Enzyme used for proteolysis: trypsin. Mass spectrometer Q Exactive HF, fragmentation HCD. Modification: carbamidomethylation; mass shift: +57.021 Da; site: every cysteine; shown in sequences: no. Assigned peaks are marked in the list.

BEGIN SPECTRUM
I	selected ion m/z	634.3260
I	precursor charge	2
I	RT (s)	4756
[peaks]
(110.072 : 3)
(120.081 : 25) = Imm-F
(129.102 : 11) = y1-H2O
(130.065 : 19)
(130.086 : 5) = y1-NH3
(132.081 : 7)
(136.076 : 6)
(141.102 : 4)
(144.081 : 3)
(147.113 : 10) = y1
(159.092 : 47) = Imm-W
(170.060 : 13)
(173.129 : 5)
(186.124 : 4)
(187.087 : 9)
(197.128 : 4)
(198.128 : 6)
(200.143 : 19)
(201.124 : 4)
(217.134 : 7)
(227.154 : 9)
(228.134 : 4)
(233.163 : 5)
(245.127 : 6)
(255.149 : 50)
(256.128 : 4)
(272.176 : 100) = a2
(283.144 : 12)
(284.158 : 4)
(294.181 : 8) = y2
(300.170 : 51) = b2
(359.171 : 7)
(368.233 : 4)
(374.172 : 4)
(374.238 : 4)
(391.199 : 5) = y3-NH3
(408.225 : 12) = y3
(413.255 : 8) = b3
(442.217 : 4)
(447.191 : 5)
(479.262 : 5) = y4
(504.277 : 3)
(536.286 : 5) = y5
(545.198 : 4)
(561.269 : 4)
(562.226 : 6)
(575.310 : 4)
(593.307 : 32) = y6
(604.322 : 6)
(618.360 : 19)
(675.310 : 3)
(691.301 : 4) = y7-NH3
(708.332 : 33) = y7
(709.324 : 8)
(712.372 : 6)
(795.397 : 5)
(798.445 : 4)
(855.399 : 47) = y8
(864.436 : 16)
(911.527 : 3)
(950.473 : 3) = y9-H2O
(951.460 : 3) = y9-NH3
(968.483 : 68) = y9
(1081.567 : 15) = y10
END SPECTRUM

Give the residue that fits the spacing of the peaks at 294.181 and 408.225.
With a residue mass of 114.043, asparagine (N) matches the gap of 114.044.

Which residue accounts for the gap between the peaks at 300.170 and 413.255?
Spacing 113.085 -> leucine or isoleucine (L/I), residue mass 113.084.

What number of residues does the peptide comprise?
It has 11 residues.

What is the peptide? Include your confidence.
- WLLFDGGANFK, 99%

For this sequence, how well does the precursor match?
Error in ppm: -1.8 (calculated m/z 634.3271).

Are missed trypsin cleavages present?
Zero.

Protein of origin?
RagB/SusD domain protein (PBR_1733, D8DW12), residues 554 to 564.